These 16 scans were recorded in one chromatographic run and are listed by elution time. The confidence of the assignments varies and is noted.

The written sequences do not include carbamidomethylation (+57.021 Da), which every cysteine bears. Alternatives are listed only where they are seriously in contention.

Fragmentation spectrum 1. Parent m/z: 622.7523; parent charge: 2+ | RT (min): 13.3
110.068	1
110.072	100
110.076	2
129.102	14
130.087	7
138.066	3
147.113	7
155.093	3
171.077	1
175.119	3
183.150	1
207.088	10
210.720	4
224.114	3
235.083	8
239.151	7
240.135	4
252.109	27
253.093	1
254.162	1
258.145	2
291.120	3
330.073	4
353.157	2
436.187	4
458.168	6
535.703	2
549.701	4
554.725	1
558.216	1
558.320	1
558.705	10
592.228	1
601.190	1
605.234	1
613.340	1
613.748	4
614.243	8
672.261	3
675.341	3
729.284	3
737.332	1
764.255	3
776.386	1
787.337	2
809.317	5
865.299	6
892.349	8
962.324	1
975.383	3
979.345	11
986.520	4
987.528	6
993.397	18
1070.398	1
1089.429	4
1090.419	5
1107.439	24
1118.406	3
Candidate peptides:
#1 HNTYGVDCEK + a sodium ion in place of a proton (+21.982 Da) (site open) - 90%
Protein's organism: Homo sapiens
Assignments:
- y1, 147.113
- y3, 436.187
- y5, 672.261
- y6, 729.284
- y7, 892.349
- y8, 993.397
- y9, 1107.439
- b2, 252.109
- b3, 353.157
- b7, 809.317
- b9++, 549.701
- y1-H2O, 129.102
- y1-NH3, 130.087
- y2-H2O, 258.145
- y8-H2O, 975.383
- y9-H2O, 1089.429
- y9-NH3, 1090.419
- b2-NH3, 235.083
- a2, 224.114
- precursor-H2O++, 613.748
- precursor-NH3++, 614.243
- imm. H, 110.072

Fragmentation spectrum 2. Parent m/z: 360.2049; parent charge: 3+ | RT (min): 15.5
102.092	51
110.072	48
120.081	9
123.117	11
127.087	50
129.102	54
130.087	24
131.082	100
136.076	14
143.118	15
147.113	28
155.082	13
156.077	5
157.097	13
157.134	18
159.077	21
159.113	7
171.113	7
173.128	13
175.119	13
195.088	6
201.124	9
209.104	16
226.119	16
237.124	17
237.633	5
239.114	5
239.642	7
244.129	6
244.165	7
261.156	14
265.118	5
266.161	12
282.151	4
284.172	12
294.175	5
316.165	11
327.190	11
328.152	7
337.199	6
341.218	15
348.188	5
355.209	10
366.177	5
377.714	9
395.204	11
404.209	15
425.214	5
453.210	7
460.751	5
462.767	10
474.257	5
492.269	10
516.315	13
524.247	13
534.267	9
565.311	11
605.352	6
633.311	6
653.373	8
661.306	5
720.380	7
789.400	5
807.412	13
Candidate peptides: unassigned

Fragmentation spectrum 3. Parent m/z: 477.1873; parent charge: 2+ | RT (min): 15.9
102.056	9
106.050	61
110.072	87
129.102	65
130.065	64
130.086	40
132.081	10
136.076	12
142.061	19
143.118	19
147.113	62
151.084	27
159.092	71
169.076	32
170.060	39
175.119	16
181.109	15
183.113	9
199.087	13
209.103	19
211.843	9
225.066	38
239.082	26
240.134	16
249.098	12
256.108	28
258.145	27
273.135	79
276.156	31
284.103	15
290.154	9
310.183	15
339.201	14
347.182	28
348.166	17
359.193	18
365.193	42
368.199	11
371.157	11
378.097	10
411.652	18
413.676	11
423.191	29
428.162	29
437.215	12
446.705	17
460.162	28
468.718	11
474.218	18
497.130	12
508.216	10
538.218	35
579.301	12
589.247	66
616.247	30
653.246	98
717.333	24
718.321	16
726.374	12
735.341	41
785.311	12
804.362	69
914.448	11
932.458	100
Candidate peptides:
#1 NWDDM(ox)EK - 99%
Stretches of unproven order: N1-W2
Assignments:
- y1, 147.113
- y2, 276.156
- y3, 423.191
- y4, 538.218
- y5, 653.246
- y1-H2O, 129.102
- y1-NH3, 130.086
- y2-H2O, 258.145
- y3-CH4SO, 359.193
- y4-CH4SO, 474.218
- y5-CH4SO, 589.247
- y6-NH3++, 411.652
- b2-NH3, 284.103
- a2, 273.135
- DDM(ox) internal, 378.097
- imm. E, 102.056
- imm. W, 159.092

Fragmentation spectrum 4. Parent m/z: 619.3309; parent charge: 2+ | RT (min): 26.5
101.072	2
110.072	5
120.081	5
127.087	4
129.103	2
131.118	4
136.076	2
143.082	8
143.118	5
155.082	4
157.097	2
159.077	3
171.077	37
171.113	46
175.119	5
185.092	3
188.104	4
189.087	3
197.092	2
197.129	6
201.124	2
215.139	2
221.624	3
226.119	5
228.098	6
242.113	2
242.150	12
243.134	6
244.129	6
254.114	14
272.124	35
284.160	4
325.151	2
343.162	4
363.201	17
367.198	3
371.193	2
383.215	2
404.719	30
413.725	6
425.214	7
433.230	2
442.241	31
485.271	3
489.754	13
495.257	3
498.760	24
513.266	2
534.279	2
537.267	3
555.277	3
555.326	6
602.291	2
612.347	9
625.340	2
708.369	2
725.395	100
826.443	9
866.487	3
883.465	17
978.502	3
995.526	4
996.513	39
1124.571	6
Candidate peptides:
#1 LGAP(ox)GTP(ox)GLP(ox)GPR - 70%
#2 another sequence or form - 30%
Assignments:
- y1, 175.119
- y4, 442.241
- y5, 555.326
- y6, 612.347
- y7, 725.395
- y7++, 363.201
- y8, 826.443
- y8++, 413.725
- y9, 883.465
- y10, 996.513
- y10++, 498.760
- y11++, 534.279
- y12, 1124.571
- b2, 171.113
- b3, 242.150
- b6, 513.266
- y4-NH3, 425.214
- y7-NH3, 708.369
- y8-H2O++, 404.719
- y9-H2O++, 433.230
- y10-H2O, 978.502
- y10-H2O++, 489.754
- b6-H2O, 495.257
- a2, 143.118
- a6, 485.271
- GP-CO internal, 127.087
- P(ox)G-CO internal, 143.082
- GP internal, 155.082
- AP(ox)-CO internal, 157.097
- GT internal, 159.077
- P(ox)G internal, 171.077
- AP(ox) internal, 185.092
- GAP(ox) internal, 242.113
- P(ox)GT-H2O internal, 254.114
- P(ox)GT internal, 272.124
- P(ox)GL internal, 284.160
- AP(ox)GT internal, 343.162
- P(ox)GTP(ox)GL internal, 555.277

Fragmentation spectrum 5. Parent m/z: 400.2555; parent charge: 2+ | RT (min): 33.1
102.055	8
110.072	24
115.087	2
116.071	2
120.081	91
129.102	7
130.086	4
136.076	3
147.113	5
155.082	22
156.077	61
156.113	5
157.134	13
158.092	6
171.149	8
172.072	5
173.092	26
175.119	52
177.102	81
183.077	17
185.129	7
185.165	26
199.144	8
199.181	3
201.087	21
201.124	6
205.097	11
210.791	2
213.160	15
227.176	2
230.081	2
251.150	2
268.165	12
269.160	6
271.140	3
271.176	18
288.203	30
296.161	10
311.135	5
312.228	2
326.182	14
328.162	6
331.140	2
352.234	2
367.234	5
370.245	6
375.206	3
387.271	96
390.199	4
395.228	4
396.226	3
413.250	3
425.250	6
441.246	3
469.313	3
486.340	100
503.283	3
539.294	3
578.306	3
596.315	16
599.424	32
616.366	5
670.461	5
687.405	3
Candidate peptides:
#1 EAIVVIR - 99%
Protein's organism: Homo sapiens
Stretches of unproven order: none
Assignments:
- y1, 175.119
- y2, 288.203
- y3, 387.271
- y4, 486.340
- y5, 599.424
- y6, 670.461
- b2, 201.087
- y1-NH3, 158.092
- y2-NH3, 271.176
- y3-NH3, 370.245
- y4-NH3, 469.313
- b2-H2O, 183.077
- b3-H2O, 296.161
- b4-H2O, 395.228
- a1, 102.055
- a2, 173.092
- AI-CO internal, 157.134
- VV-CO internal, 171.149
- AI internal, 185.129
- IV-CO internal, 185.165
- VV internal, 199.144
- IV internal, 213.160
- IVV internal, 312.228

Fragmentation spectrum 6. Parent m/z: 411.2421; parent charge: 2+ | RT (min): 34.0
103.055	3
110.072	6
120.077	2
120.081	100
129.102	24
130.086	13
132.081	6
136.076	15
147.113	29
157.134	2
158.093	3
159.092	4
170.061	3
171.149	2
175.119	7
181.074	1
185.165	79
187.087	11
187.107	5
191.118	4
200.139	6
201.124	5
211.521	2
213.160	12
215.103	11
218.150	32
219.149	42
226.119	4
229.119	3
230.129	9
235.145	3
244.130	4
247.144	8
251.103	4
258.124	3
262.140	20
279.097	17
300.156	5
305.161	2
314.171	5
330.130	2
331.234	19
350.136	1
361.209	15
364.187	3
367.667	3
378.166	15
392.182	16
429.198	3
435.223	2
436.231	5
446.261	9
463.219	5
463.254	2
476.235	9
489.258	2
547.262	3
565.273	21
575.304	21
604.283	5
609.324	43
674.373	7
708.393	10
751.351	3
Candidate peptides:
#1 LVYDIAK - 99%
Stretches of unproven order: none
Assignments:
- y1, 147.113
- y2, 218.150
- y3, 331.234
- y4, 446.261
- y5, 609.324
- y6, 708.393
- b2, 213.160
- y1-H2O, 129.102
- y1-NH3, 130.086
- y2-H2O, 200.139
- y2-NH3, 201.124
- a2, 185.165
- DIA internal, 300.156
- VYD internal, 378.166
- YDI internal, 392.182
- YDIA internal, 463.219
- imm. Y, 136.076

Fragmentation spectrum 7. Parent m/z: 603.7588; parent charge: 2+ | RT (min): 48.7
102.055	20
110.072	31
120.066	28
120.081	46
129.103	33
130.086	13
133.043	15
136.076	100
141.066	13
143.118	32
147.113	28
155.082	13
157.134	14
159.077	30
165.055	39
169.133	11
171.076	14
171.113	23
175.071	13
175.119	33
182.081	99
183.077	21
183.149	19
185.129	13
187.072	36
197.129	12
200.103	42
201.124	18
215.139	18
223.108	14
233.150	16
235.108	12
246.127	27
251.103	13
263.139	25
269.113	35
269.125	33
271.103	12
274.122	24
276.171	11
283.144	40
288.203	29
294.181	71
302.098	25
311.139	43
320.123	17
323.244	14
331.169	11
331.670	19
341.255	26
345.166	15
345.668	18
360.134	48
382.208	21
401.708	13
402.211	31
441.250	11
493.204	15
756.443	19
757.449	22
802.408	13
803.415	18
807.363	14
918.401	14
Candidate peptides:
#1 AQCIYTGGSSY - 60%
#2 another sequence or form - 40%
Assignments:
- y1, 182.081
- y2, 269.113
- b2, 200.103
- b3, 360.134
- y2-H2O, 251.103
- b2-NH3, 183.077
- imm. C(cam), 133.043
- imm. Y, 136.076

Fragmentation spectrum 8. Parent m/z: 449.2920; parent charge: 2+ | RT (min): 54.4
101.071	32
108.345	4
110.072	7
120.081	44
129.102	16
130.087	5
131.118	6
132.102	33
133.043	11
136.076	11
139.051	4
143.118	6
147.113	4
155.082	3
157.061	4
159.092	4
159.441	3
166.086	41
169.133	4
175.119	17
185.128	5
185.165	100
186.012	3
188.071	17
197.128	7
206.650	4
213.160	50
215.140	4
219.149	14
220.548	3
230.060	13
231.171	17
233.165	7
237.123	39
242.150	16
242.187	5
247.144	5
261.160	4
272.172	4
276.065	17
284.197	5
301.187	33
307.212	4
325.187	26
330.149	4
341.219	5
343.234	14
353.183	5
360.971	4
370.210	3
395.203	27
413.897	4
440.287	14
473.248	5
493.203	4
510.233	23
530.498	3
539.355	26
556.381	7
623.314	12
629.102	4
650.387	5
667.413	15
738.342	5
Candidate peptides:
#1 KLTPVQVL - 99%
Protein's organism: Homo sapiens
Stretches of unproven order: K1-L2
Assignments:
- y1, 132.102
- y2, 231.171
- b2, 242.187
- b3, 343.234
- b4, 440.287
- b5, 539.355
- b6, 667.413
- y2-H2O, 213.160
- y3-H2O, 341.219
- b6-NH3, 650.387
- imm. Q, 101.071

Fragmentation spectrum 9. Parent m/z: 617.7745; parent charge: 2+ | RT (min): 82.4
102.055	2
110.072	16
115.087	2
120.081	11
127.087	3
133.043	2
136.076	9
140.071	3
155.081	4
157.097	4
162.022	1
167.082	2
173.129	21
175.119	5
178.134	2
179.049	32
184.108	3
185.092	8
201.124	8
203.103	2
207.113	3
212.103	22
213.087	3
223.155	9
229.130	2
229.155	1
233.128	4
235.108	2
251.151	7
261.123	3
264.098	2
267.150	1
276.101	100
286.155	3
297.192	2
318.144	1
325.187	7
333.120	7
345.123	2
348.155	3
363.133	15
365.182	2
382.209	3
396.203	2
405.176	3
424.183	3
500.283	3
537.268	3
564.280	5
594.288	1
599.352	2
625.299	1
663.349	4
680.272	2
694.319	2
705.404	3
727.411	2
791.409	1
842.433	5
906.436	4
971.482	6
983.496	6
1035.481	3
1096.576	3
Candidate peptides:
#1 ETPNLGPYSPC - 85%
#2 another sequence or form - 15%
Protein's organism: Homo sapiens
Stretches of unproven order: E1-L5, G6-Y8
Assignments:
- y1, 179.049
- y2, 276.101
- y3, 363.133
- y6, 680.272
- y3-H2O, 345.123
- b2-H2O, 213.087
- b4-H2O, 424.183
- b5-H2O, 537.268
- b6-H2O, 594.288
- a1, 102.055
- a2, 203.103
- GP-CO internal, 127.087
- GP internal, 155.081
- SP-CO internal, 157.097
- SP-H2O internal, 167.082
- PN-CO internal, 184.108
- SP internal, 185.092
- PN internal, 212.103
- PY-CO internal, 233.128
- PY internal, 261.123
- GPY internal, 318.144
- PNL internal, 325.187
- PYS internal, 348.155
- PNLG internal, 382.209
- GPYS internal, 405.176
- imm. C(cam), 133.043
- imm. Y, 136.076

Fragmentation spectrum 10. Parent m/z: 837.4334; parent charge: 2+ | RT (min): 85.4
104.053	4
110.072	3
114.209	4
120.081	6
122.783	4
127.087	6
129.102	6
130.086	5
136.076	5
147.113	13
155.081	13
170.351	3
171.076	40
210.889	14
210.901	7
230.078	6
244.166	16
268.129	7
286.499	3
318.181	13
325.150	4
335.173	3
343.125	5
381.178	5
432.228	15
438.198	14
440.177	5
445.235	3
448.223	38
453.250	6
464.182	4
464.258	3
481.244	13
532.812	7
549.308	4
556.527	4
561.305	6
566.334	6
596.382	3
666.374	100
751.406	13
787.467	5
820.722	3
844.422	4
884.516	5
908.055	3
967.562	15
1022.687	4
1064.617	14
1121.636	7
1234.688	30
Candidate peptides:
#1 GDP(ox)GPP(ox)GPPPVILP(ox)GMK - 70%
#2 another sequence or form - 30%
Assignments:
- y1, 147.113
- y3, 335.173
- y4, 448.223
- y5, 561.305
- y9, 967.562
- y10, 1064.617
- y10++, 532.812
- y11, 1121.636
- y12, 1234.688
- y13++, 666.374
- y15++, 751.406
- b4, 343.125
- b5, 440.177
- y1-H2O, 129.102
- y1-NH3, 130.086
- GP-CO internal, 127.087
- GP internal, 155.081
- P(ox)G internal, 171.076
- P(ox)GP internal, 268.129
- GPP(ox)G internal, 325.150
- P(ox)GPP(ox) internal, 381.178
- P(ox)GPP(ox)G internal, 438.198
- imm. M, 104.053

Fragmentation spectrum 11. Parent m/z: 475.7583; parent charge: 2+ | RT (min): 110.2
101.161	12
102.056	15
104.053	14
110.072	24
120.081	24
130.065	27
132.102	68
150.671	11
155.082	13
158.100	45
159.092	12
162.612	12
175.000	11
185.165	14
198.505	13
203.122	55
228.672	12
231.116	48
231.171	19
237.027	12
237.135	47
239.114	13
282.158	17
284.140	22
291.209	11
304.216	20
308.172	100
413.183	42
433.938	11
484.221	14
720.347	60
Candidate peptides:
#1 VHAPWEVL - 95%
Protein's organism: Homo sapiens
Stretches of unproven order: V1-H2, P4-E6
Assignments:
- y1, 132.102
- y2, 231.171
- b2, 237.135
- b3, 308.172
- b6, 720.347
- PW internal, 284.140
- PWE internal, 413.183
- APWE internal, 484.221
- imm. E, 102.056
- imm. H, 110.072
- imm. W, 159.092

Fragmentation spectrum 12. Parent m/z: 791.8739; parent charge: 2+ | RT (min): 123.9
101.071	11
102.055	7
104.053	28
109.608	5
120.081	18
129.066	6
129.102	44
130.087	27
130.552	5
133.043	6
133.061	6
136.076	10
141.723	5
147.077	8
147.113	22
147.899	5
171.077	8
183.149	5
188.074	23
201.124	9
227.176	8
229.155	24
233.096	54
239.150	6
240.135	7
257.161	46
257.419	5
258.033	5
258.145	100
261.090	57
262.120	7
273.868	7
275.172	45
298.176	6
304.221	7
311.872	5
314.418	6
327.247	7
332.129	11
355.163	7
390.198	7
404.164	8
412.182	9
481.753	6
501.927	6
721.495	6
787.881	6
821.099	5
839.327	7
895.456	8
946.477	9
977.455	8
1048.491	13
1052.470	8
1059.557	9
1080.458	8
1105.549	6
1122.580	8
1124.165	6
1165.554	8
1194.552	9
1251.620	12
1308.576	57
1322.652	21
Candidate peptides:
#1 MEAENLEQLIDQK + a sodium ion in place of a proton (+21.982 Da) (site open) - 90%
Protein's organism: Homo sapiens
Assignments:
- y1, 147.113
- y2, 275.172
- y3, 390.198
- y7, 895.456
- y9, 1122.580
- y10, 1251.620
- y11, 1322.652
- b2, 261.090
- b3, 332.129
- b7, 839.327
- b9, 1080.458
- b11, 1308.576
- y1-H2O, 129.102
- y1-NH3, 130.087
- y2-H2O, 257.161
- y2-NH3, 258.145
- y9-NH3, 1105.549
- a2, 233.096
- a9, 1052.470
- LI internal, 227.176
- imm. Q, 101.071
- imm. E, 102.055
- imm. M, 104.053

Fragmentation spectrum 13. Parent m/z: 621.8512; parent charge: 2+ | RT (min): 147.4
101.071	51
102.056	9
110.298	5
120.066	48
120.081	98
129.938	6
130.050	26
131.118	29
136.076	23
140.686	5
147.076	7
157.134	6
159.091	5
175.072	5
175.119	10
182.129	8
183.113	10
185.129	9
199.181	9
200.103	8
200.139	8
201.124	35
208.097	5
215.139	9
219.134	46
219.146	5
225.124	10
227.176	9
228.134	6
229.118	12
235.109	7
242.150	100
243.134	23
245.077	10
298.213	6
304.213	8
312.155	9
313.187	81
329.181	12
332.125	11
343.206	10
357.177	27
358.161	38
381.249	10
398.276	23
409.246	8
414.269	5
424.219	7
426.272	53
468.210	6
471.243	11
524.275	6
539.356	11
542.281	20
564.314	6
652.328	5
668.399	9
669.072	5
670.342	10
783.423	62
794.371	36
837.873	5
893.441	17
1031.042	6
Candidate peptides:
#1 LQAILEDIQVT - 99%
Protein's organism: Homo sapiens
Stretches of unproven order: L1-Q2, I8-Q9
Assignments:
- y1, 120.066
- y2, 219.134
- b2, 242.150
- b3, 313.187
- b4, 426.272
- b5, 539.356
- b6, 668.399
- b7, 783.423
- y1-H2O, 102.056
- y2-H2O, 201.124
- y3-H2O, 329.181
- b2-NH3, 225.124
- b4-NH3, 409.246
- a4, 398.276
- AI-CO internal, 157.134
- AI internal, 185.129
- IL-CO internal, 199.181
- QA internal, 200.103
- QV-CO internal, 200.139
- LE-CO internal, 215.139
- IL internal, 227.176
- QV internal, 228.134
- DI internal, 229.118
- LE internal, 243.134
- ED internal, 245.077
- AIL internal, 298.213
- DIQ internal, 357.177
- LED internal, 358.161
- ILED internal, 471.243
- imm. Q, 101.071

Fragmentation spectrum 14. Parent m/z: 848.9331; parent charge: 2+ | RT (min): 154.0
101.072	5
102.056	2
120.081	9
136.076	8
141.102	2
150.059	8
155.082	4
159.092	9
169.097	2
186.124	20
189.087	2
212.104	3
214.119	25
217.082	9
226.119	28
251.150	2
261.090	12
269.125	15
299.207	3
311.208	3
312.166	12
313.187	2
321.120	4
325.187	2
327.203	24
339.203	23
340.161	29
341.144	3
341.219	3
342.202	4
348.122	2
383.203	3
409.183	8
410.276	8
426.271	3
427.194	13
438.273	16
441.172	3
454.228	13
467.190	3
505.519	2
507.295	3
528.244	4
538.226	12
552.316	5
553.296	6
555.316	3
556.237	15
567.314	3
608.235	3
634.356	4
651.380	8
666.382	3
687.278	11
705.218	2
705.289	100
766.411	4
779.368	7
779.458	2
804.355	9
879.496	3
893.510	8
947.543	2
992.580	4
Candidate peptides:
#1 NVLLDPQLVPGGGASEM - 90%
Protein's organism: Homo sapiens
Stretches of unproven order: N1-V2, L4-D5, P6-L8, G11-E16
Assignments:
- y1, 150.059
- y7, 608.235
- y8, 705.289
- y9, 804.355
- b2, 214.119
- b3, 327.203
- b5, 555.316
- b8, 893.510
- b9, 992.580
- y2-H2O, 261.090
- y3-H2O, 348.122
- y8-H2O, 687.278
- b6-H2O, 634.356
- a2, 186.124
- a3, 299.207
- PG internal, 155.082
- SE-CO internal, 189.087
- PGG internal, 212.104
- SE internal, 217.082
- PQ internal, 226.119
- PGGG internal, 269.125
- PQL internal, 339.203
- PGGGA internal, 340.161
- DPQ internal, 341.144
- QLV internal, 341.219
- LLD internal, 342.202
- PGGGAS internal, 427.194
- PQLV internal, 438.273
- LDPQ internal, 454.228
- imm. Q, 101.072
- imm. E, 102.056

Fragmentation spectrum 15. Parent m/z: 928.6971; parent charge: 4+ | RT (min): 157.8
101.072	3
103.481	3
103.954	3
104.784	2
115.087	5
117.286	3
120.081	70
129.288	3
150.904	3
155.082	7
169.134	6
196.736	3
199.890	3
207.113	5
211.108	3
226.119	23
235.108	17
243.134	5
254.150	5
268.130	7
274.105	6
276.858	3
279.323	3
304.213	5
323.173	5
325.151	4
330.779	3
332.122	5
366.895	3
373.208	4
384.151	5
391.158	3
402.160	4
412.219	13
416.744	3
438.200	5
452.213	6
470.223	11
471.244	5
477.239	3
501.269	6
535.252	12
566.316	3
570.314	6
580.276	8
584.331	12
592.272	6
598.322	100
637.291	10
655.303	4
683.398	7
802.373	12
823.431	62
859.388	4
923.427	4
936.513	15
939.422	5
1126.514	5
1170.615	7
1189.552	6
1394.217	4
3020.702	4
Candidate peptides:
#1 TGDAGPVGPP(ox)GPP(ox)GP(ox)P(ox)GPPGPPSAGFDFSFLPQPPQEK - 15%
#2 TGDAGPVGP(ox)P(ox)GPPGPP(ox)GPP(ox)GPPSAGFDFSFLPQPPQEK - 15%
#3 another sequence or form - 70%
The peaks do not settle the modification site.
Assignments for the first candidate:
- y4, 501.269
- y5, 598.322
- y7, 823.431
- y7++, 412.219
- y8, 936.513
- y10, 1170.615
- b3, 274.105
- b5, 402.160
- b8, 655.303
- b14, 1189.552
- b5-H2O, 384.151
- b7-H2O, 580.276
- b8-H2O, 637.291
- GP internal, 155.082
- FS-CO internal, 207.113
- PP(ox) internal, 211.108
- PQ internal, 226.119
- FS internal, 235.108
- GPV internal, 254.150
- GPP(ox) internal, 268.130
- PQP internal, 323.173
- GPP(ox)G internal, 325.151
- P(ox)GPP(ox)G internal, 438.200
- PPQE internal, 452.213
- PP(ox)GPP(ox)G internal, 535.252
- imm. Q, 101.072
- imm. F, 120.081

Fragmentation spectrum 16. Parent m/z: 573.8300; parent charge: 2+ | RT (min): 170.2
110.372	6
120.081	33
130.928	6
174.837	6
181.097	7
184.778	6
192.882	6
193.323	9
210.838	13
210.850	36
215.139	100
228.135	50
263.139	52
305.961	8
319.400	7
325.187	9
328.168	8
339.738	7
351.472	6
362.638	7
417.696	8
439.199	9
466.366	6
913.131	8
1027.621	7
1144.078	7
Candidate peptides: no confident match

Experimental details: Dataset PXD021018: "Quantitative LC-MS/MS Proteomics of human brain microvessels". Source species: Homo sapiens. Sample details: material: brain microvessels; extract: tryptic peptides (FASP). Protease: trypsin. Fragmentation: HCD; instrument: Q Exactive HF.